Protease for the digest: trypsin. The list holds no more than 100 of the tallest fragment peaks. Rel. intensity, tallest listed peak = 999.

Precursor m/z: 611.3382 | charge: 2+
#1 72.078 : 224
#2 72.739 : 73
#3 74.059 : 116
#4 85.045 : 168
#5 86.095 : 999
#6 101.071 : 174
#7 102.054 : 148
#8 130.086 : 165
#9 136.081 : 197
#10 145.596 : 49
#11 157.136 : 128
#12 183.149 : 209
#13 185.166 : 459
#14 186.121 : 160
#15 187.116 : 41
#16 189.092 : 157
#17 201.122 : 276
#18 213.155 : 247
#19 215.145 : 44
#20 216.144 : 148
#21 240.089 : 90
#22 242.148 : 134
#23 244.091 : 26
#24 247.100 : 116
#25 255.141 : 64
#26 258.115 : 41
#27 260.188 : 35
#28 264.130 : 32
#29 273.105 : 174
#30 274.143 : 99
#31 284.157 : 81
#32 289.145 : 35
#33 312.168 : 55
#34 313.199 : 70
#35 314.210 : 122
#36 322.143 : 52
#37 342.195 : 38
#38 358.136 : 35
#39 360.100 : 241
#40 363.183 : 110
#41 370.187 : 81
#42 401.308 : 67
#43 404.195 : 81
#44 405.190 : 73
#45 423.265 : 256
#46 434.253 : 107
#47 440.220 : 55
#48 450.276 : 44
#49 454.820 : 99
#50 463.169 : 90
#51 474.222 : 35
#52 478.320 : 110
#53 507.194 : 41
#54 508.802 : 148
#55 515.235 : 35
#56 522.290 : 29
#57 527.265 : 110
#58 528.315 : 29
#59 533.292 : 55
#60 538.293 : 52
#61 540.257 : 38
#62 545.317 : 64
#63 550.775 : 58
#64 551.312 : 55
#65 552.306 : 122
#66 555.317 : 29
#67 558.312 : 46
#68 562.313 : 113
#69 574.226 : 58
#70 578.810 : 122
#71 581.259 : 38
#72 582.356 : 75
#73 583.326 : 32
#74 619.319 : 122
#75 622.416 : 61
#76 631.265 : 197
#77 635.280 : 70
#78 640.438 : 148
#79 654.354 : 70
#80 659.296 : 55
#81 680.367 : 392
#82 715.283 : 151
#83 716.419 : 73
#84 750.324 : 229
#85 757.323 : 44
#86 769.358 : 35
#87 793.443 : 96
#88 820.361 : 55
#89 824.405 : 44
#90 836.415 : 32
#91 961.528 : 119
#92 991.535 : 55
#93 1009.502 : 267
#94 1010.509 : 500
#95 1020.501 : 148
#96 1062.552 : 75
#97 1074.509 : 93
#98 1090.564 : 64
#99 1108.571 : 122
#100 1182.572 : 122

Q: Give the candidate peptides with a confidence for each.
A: LVTDLEQYLK
Assignment confidence: very high

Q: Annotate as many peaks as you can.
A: 86.095 = imm. L/I, 185.166 = a2, 680.367 = y5, 1009.502 = y8, 423.265 = y3, 213.155 = b2, 72.078 = imm. V, 101.071 = imm. Q, 130.086 = y1-NH3, 102.054 = imm. E, 314.210 = b3, 1108.571 = y9, 74.059 = imm. T, 793.443 = y6, 1090.564 = y9-H2O, 551.312 = y4, 991.535 = y8-H2O, 260.188 = y2